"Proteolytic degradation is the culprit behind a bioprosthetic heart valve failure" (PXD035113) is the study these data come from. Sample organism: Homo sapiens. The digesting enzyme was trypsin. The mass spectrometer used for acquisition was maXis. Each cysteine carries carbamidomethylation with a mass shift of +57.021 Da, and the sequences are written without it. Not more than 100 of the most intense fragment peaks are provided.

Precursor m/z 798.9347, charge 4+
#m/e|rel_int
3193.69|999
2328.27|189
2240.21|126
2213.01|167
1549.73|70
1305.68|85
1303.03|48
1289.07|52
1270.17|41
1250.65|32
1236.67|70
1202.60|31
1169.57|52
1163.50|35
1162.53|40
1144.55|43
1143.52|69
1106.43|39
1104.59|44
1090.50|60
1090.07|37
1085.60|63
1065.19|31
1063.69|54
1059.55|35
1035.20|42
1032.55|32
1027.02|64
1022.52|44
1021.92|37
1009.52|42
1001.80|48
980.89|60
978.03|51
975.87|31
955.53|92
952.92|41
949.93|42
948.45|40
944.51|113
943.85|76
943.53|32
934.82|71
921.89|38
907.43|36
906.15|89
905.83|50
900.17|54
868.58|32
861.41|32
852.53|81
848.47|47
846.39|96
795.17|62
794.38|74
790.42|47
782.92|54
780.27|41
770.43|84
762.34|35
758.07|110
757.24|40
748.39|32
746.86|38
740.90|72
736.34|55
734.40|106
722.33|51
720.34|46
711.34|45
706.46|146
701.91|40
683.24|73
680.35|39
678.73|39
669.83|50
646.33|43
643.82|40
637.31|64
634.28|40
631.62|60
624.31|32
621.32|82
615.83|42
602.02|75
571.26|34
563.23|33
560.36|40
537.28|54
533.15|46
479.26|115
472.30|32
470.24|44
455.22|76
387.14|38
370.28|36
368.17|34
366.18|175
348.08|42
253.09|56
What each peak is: 706.46 y6 | 701.91 y12++ | 2328.27 y20 | 980.89 y26+++ | 253.09 b2 +DH | 366.18 b3 +L | 479.26 b4 +L | 1009.52 b10 | 1022.52 b18-NH3++
Assignment: DHLLSVSLSGYINYLDRNNPSKPLHVIK (probable, 90%)
Mods: none
Elemental formula: C144H230N40O42
Precursor error: +0.2 ppm
Matched intensity: 13%
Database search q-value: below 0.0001
Neutral mass: 3191.710 Da
Stretches of unproven order: D1-H2, S5-L8, S9-G10, Y11-D16, R17-K22, P23-K28